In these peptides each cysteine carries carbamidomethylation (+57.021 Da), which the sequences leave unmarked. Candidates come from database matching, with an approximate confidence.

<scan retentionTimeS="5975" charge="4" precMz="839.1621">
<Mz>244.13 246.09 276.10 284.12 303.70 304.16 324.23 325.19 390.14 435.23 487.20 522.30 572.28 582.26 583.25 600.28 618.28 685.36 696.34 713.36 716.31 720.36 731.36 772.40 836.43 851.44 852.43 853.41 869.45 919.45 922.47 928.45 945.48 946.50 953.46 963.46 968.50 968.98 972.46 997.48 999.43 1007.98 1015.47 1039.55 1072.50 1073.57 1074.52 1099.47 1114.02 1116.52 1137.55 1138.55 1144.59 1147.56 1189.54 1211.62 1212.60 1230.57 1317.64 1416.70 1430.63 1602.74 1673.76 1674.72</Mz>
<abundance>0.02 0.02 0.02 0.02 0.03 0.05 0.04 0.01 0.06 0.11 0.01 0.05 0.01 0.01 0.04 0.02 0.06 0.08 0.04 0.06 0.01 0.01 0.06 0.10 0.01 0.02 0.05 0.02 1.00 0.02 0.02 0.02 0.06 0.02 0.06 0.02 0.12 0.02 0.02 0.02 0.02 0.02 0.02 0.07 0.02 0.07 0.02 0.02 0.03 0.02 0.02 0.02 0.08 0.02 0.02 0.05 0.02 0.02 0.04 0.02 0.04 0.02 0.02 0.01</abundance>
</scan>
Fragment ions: 522.30 y4; 685.36 y5 +Y; 772.40 y6 +S; 869.45 y7 +P; 435.23 y7++; 968.50 y8 +V; 1039.55 y9 +A; 1211.62 y11 +TA; 276.10 b3 +SGM; 390.14 b4 +N; 487.20 b5 +P; 600.28 b6 +L; 713.36 b7 +I; 928.45 b9 +TN; 1015.47 b10 +S; 851.44 y7-H2O; 852.43 y7-NH3; 582.26 b6-H2O; 583.25 b6-NH3; 696.34 b7-NH3; 997.48 b10-H2O; 963.46 b18-NH3++; 1114.02 b21-NH3++; 572.28 a6; 244.13 internal TAA; 246.09 internal MN; 324.23 internal PLI; 325.19 internal NPL
Likeliest peptide: SGMNPLITNSLVNRTDDNAETAAVPSYSFIR (prob. 0.90)
Modifications: none
Monoisotopic mass: 3352.6358 Da
Error: -4.9 ppm
Explained intensity: 68%
Bonds covered: 14 of 30
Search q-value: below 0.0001
Neutral mass: 3352.619 Da
Order not fixed by the main ion series: S1-M3, T8-N9, L11-E20, T21-A22, S28-R31

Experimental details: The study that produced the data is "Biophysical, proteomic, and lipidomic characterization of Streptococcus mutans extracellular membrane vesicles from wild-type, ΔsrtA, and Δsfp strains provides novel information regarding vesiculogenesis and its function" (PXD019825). Origin (species): Streptococcus mutans serotype C. Conditions of this sample: material: cytoplasmic membrane; medium: Terleckyj defined medium; genotype: sfp deletion. Peptides were generated by digestion with trypsin. Source instrument: Q Exactive HF.